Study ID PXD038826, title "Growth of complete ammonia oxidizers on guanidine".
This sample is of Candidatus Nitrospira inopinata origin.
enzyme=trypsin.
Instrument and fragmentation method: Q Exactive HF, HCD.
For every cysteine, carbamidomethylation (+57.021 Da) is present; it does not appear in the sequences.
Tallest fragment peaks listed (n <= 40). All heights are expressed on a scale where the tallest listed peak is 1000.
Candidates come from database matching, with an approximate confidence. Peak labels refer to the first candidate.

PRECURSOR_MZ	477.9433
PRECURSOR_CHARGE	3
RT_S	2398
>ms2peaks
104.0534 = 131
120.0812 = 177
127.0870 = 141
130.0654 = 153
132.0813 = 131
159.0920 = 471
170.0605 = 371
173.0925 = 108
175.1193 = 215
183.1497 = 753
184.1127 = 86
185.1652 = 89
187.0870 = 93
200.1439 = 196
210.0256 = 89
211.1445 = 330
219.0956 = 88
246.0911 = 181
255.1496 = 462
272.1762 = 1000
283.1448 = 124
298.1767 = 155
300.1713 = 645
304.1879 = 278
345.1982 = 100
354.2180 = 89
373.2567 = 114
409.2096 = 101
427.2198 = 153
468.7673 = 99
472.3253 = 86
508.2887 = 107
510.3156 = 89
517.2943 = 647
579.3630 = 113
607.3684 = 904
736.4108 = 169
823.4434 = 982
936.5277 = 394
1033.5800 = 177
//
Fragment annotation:
| m/z | ion |
|---|---|
| 159.0920 | Imm-W |
| 175.1193 | y1 |
| 183.1497 | int PL-CO |
| 211.1445 | int PL |
| 272.1762 | a2 |
| 298.1767 | int PLS |
| 300.1713 | b2 |
| 304.1879 | y5^2 |
| 345.1982 | y9^3 |
| 373.2567 | y3 |
| 427.2198 | int PLSE |
| 468.7673 | y8^2 |
| 508.2887 | y9-H2O^2 |
| 510.3156 | y4 |
| 517.2943 | y9^2 |
| 607.3684 | y5 |
| 736.4108 | y6 |
| 823.4434 | y7 |
| 936.5277 | y8 |
| 1033.5800 | y9 |
ID: WLVPLSEPHVVR
Confidence: 99%
Alternative assignments: nothing close
Modified residues: none; Calculated monoisotopic mass: 1430.8034 Da; Bond coverage: 9 of 11; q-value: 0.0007; Protein: Uncharacterized protein (NITINOP_1833, A0A0S4KUD8); Protein positions: 771-782; Species: Candidatus Nitrospira; Measured neutral mass: 1430.808 Da; Order not fixed by the main ion series: W1-L2